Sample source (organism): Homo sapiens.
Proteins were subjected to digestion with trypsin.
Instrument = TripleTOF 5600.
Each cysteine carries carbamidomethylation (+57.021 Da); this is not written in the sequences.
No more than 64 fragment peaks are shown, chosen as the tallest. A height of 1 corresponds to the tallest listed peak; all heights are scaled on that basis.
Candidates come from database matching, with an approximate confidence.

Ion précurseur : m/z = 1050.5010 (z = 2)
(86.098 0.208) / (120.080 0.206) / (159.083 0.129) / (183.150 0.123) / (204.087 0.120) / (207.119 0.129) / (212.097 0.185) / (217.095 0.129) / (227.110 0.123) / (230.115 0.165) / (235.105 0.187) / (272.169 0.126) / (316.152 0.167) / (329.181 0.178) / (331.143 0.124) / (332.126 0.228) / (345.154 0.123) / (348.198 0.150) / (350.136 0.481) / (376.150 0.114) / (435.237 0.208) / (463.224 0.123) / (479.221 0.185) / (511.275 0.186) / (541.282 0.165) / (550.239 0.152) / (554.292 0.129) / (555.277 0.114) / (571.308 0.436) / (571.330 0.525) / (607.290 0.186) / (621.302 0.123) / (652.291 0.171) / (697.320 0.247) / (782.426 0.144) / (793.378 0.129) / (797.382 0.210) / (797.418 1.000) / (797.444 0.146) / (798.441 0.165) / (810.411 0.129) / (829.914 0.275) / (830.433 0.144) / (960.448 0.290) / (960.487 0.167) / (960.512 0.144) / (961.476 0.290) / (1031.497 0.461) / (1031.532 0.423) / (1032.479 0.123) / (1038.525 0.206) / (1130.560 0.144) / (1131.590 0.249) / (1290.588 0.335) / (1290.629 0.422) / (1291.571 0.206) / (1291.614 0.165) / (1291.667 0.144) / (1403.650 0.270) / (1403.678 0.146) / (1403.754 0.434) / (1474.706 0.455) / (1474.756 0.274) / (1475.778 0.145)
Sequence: FSDIYALCVAYPEPLGER, 99%
PTMs: only the fixed ones
Formula: C96H142N22O29S
Theoretical neutral mass: 2099.0034 Da
Error: -7.6 ppm
Bonds covered: 10 of 17
Organism: Homo sapiens
Precursor neutral mass: 2098.987 Da
Peak assignments:
(86.098 0.208) = L/I immonium / (120.080 0.206) = F immonium / (159.083 0.129) = unknown / (183.150 0.123) = unknown / (204.087 0.120) = unknown / (207.119 0.129) = a2 / (212.097 0.185) = unknown / (217.095 0.129) = b2-18 / (227.110 0.123) = unknown / (230.115 0.165) = unknown / (235.105 0.187) = b2 / (272.169 0.126) = unknown / (316.152 0.167) = internal-SDI / (329.181 0.178) = unknown / (331.143 0.124) = unknown / (332.126 0.228) = b3-18 / (345.154 0.123) = unknown / (348.198 0.150) = internal-IYA / (350.136 0.481) = b3 / (376.150 0.114) = unknown / (435.237 0.208) = unknown / (463.224 0.123) = b4 / (479.221 0.185) = internal-SDIY / (511.275 0.186) = unknown / (541.282 0.165) = unknown / (550.239 0.152) = unknown / (554.292 0.129) = y5-17 / (555.277 0.114) = unknown / (571.308 0.436) = unknown / (571.330 0.525) = y5 / (607.290 0.186) = unknown / (621.302 0.123) = unknown / (652.291 0.171) = unknown / (697.320 0.247) = b6 / (782.426 0.144) = unknown / (793.378 0.129) = unknown / (797.382 0.210) = unknown / (797.418 1.000) = y7 / (797.444 0.146) = unknown / (798.441 0.165) = unknown / (810.411 0.129) = b7 / (829.914 0.275) = unknown / (830.433 0.144) = unknown / (960.448 0.290) = unknown / (960.487 0.167) = y8 / (960.512 0.144) = unknown / (961.476 0.290) = unknown / (1031.497 0.461) = unknown / (1031.532 0.423) = y9 / (1032.479 0.123) = unknown / (1038.525 0.206) = unknown / (1130.560 0.144) = unknown / (1131.590 0.249) = unknown / (1290.588 0.335) = unknown / (1290.629 0.422) = y11 / (1291.571 0.206) = unknown / (1291.614 0.165) = unknown / (1291.667 0.144) = unknown / (1403.650 0.270) = unknown / (1403.678 0.146) = y12 / (1403.754 0.434) = unknown / (1474.706 0.455) = unknown / (1474.756 0.274) = y13 / (1475.778 0.145) = unknown